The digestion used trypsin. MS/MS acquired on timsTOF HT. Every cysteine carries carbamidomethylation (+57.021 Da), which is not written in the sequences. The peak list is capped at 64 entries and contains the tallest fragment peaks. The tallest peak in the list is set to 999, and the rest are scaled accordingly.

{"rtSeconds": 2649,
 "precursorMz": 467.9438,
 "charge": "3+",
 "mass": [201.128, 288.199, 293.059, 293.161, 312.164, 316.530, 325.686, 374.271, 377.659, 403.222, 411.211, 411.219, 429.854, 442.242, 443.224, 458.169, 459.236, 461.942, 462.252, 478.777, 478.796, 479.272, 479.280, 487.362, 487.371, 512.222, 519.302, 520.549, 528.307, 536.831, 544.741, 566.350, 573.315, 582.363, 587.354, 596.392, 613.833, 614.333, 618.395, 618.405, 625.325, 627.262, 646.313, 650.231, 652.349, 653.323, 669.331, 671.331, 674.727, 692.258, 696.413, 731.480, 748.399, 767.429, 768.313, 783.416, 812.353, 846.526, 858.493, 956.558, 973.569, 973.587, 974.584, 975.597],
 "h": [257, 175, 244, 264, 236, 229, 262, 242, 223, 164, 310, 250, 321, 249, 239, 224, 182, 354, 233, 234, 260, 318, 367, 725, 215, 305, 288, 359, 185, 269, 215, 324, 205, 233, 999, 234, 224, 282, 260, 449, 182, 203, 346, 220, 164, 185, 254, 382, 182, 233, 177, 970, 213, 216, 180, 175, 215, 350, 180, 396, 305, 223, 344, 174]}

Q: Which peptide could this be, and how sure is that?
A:
* DLTVQNIMIVKK (99%)

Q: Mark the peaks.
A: 587.354 y10^2+, 731.480 y6, 487.362 y4, 618.405 y5, 956.558 y8-NH3, 671.331 b6, 461.942 precursor-H2O^3+, 536.831 y9^2+, 411.219 b4-H2O, 374.271 y3, 443.224 internal TVQN, 478.777 y8-NH3^2+, 973.587 y8, 653.323 b6-H2O